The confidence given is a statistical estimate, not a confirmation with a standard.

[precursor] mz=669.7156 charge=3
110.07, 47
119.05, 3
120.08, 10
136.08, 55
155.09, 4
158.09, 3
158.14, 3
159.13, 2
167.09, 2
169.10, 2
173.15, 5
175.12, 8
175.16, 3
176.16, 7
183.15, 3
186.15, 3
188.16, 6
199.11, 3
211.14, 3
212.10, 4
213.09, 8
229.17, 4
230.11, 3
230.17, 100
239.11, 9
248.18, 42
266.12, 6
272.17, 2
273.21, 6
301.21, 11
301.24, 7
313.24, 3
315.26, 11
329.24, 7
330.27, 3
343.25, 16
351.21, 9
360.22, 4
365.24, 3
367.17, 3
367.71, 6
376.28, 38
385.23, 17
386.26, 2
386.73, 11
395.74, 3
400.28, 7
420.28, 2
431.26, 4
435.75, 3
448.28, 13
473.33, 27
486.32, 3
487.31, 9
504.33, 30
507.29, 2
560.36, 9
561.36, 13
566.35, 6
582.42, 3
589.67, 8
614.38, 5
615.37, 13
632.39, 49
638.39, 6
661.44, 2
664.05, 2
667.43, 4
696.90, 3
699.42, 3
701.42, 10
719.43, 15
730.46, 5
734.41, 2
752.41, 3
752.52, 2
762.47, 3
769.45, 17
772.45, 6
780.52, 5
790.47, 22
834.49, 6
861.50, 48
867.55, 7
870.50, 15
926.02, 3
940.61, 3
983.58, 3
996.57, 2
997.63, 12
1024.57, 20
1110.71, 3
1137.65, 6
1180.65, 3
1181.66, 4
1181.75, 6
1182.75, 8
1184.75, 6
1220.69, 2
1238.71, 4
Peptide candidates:
* [TMT6plex]-AFLASAAYLTHQQK[TMT6plex] 0.99
Theoretical neutral mass: 2006.1355 Da
Share of listed intensity explained: 64%
Cleavages seen: 12 of 13
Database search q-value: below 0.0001
Source protein: NADH dehydrogenase [ubiquinone] 1 beta subcomplex subunit 9 (NDUFB9, F7CIH7)
Location: 2-15
Organism: Equus caballus
Residues whose order the peaks leave open: H11-Q12
Assigned peaks: {"y1": 376.28, "y2": 504.33, "y4": 769.45, "y4 2+": 385.23, "y5": 870.50, "y5 2+": 435.75, "y6": 983.58, "b1": 301.21, "b2": 448.28, "b3": 561.36, "b4": 632.39, "b5": 719.43, "b6": 790.47, "b7": 861.50, "b8": 1024.57, "b9": 1137.65, "b10": 1238.71, "b12 2+": 752.41, "y2-H2O": 486.32, "y2-NH3": 487.31, "y3-NH3": 615.37, "b4-H2O": 614.38, "b5-H2O": 701.42, "b6-H2O": 772.45, "b10-H2O": 1220.69, "a1": 273.21, "a2": 420.28, "a6": 762.47, "a8": 996.57, "prec-NH3 3+": 664.05, "internal ASA-H2O": 212.10, "internal ASA": 230.11, "internal TH": 239.11, "internal HQ": 266.12, "internal THQ": 367.17, "imm(H)": 110.07, "imm(F)": 120.08, "imm(Y)": 136.08, "whole tag": 230.17}

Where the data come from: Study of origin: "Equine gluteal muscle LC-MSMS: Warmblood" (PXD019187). The sample originates from Equus caballus. Experimental condition: strain: Warmblood; material: gluteus medius muscle; mixed groups: myofibrillar myopathy and control horses in one TMT10 set; extract: RIPA buffer protein extract, tryptic peptides. Proteins were cut into peptides with trypsin. The instrument used was Q Exactive HF.